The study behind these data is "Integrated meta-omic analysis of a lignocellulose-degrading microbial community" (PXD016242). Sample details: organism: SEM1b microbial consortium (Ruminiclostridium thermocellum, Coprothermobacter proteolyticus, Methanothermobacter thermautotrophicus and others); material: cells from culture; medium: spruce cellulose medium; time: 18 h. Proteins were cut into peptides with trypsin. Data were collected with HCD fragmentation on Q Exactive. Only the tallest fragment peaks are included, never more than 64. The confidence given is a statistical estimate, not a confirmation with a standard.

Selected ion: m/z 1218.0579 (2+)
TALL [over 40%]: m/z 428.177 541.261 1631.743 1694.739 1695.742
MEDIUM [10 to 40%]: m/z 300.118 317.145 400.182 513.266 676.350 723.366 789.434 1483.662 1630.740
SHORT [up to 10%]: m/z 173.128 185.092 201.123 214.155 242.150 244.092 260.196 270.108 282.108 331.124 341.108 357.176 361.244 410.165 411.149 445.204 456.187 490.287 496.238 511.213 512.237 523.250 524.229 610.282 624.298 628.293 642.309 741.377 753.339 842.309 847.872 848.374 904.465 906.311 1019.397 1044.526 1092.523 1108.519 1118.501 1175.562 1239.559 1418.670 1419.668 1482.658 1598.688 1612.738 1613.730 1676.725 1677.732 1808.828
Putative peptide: TVPSDQIPDGWM(ox)GMDIGEETIK
Probability: 0.85
Not ruled out: TVPSDQIPDGWMGM(ox)DIGEETIK, 0.10
PTMs: oxidation on M12
Molecular formula: C104H163N25O38S2
Precursor mass error: -0.8 ppm
Share of listed intensity explained: 74%
Species: Acetivibrio thermocellus
Neutral mass: 2434.101 Da
Residues whose order the peaks leave open: T1-V2, P3-Q6, P8-D9, G10-W11, G13-M14, G17-E18, I21-K22
Peaks accounted for (first sequence):
428.177	PSDQ internal
1695.742	y15 iso1
541.261	PSDQI internal
1631.743	y15-CH4SO iso1
1694.739	y15
1630.740	y15-CH4SO
300.118	PSD internal
789.434	y7
676.350	y6
1483.662	y13 iso1
723.366	b7-H2O
1482.658	y13
173.128	a2
610.282	b6-H2O
1092.523	y10
848.374	y15++ iso1
282.108	PSD-H2O internal
1677.732	y15-H2O iso1
904.465	y8
1239.559	y11
361.244	y3
847.872	y15++
490.287	y4
741.377	b7
1175.562	y11-CH4SO
331.124	SDQ internal
1676.725	y15-H2O
201.123	b2
628.293	b6
260.196	y2
456.187	PDGW internal
357.176	DQI internal
270.108	PDG internal